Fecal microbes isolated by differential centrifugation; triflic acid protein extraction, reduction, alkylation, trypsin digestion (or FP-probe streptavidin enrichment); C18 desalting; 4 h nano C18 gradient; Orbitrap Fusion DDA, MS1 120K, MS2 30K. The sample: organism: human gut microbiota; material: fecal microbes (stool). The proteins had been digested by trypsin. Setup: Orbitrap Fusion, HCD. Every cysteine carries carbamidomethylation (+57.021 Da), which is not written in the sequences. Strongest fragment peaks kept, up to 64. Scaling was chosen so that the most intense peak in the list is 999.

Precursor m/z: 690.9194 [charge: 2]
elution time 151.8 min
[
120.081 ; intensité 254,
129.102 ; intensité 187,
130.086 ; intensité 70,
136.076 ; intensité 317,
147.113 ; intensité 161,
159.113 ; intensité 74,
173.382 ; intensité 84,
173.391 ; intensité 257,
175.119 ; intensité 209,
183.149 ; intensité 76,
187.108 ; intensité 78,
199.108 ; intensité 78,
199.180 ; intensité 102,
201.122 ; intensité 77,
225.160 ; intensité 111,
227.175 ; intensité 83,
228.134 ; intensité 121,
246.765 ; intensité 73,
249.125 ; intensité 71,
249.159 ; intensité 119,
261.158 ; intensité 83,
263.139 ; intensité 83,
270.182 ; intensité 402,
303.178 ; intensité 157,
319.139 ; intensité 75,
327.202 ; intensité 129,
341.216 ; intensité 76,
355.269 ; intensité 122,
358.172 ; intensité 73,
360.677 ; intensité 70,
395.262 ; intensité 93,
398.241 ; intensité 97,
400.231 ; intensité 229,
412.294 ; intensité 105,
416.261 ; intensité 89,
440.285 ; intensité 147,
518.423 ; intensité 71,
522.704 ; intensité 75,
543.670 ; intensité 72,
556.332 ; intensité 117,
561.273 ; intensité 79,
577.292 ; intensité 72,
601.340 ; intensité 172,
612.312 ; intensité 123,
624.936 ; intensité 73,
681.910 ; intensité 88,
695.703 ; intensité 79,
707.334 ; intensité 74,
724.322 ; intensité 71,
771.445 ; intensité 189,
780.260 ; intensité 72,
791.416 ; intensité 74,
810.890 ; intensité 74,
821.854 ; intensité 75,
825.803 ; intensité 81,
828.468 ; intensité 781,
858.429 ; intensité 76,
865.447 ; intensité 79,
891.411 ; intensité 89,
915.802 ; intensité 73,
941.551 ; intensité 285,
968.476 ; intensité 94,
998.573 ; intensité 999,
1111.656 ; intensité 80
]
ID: VGIIGLGGLGQIGAR
How sure: 99%
Could also be: n/a
Modified residues: none | Formula: C61H109N19O17 | Observed mass: 1379.824 Da | Order taken from the database: V1-I3, G8-L9, G10-Q11, G13-A14
Peaks accounted for: a2 129.102 | y1 175.119 | int. II-CO 199.180 | int. II 227.175 | int. GLG 228.134 | b3 270.182 | y3 303.178 | int. GIIG 341.216 | a5 412.294 | y4 416.261 | b5 440.285 | y12 2+ 556.332 | y6 601.340 | parent-H2O 2+ 681.910 | y8 771.445 | y9 828.468 | y10 941.551 | y11 998.573 | y12 1111.656